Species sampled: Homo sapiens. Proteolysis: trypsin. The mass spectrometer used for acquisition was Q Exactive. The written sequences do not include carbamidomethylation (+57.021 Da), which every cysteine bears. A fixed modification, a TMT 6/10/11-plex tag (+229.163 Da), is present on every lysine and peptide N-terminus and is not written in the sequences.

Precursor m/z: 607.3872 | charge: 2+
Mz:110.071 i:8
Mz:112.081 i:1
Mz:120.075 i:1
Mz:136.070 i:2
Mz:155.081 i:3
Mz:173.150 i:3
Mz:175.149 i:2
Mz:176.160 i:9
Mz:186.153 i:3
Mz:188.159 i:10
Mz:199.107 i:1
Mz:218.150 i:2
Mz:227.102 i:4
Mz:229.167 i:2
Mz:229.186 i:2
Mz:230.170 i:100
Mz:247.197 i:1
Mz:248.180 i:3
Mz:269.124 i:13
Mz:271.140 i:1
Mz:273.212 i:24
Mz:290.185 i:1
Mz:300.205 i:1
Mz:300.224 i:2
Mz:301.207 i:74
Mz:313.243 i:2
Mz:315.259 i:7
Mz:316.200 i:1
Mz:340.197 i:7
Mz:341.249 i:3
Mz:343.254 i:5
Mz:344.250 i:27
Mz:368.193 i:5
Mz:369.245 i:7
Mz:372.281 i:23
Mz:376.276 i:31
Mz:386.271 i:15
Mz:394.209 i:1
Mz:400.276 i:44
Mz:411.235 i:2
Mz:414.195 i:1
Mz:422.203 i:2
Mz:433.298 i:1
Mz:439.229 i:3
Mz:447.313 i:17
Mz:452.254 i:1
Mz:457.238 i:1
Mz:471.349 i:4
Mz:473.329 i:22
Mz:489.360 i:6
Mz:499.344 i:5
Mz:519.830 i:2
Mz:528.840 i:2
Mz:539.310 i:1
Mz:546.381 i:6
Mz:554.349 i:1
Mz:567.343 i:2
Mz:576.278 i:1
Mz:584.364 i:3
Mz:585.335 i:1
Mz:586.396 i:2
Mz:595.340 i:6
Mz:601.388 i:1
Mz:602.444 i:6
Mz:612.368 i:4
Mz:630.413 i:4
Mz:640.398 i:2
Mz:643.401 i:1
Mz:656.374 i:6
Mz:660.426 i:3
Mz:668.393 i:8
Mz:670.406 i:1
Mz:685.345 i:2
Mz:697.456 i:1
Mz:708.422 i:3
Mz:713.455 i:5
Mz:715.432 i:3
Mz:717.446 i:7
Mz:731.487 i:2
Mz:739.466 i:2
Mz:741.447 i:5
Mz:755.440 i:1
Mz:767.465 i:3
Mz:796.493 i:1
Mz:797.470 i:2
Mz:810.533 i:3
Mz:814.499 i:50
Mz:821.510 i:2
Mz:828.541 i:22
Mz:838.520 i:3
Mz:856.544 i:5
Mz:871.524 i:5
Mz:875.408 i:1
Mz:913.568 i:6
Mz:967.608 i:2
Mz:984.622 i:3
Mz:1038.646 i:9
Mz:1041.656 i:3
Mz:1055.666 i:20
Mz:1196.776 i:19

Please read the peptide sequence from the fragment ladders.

The precursor sits at m/z 607.3872 with charge 2+, so the neutral mass is 1212.760 Da.

Reading from the C-terminal end, the y series starts at water plus a proton (19.018):
y1 376.276: +357.258 = K(+229.16)
y2 447.313: +71.037 = A
y3 546.381: +99.068 = V
y4 660.426: +114.045 = N
y5 717.446: +57.020 = G
y6 814.499: +97.053 = P
y7 913.568: +99.069 = V
Between the last y ion and the whole peptide (MH+): 300.20 = A with the terminal +229.16

Reading the b ions from the N-terminus, with a proton (1.007) as the start:
b1 301.207: +300.200 = A with the terminal +229.16
b2 400.276: +99.069 = V
b4 554.349: +154.073 = perhaps G + P (order unknown)
b5 668.393: +114.044 = N
b6 767.465: +99.072 = V
MH+ minus water minus the last b ion: 428.29 = perhaps A + K(+229.16) (order unknown)

The matched peptide reads AVPGNVAK and has a calculated mass of 1212.760 Da.

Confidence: almost certain
Peak identities:
m/z 230.170: cleaved tag
m/z 301.207: b1
m/z 814.499: y6
m/z 400.276: b2
m/z 376.276: y1
m/z 273.212: a1
m/z 372.281: a2
m/z 447.313: y2
m/z 269.124: internal PGN
m/z 668.393: b5
m/z 717.446: y5
m/z 546.381: y3
m/z 913.568: y7
m/z 368.193: internal VPGN
m/z 439.229: internal PGNVA
m/z 767.465: b6
m/z 660.426: y4
m/z 797.470: y6-NH3
m/z 739.466: a6
m/z 640.398: a5
m/z 271.140: internal GNV
m/z 554.349: b4
m/z 643.401: y4-NH3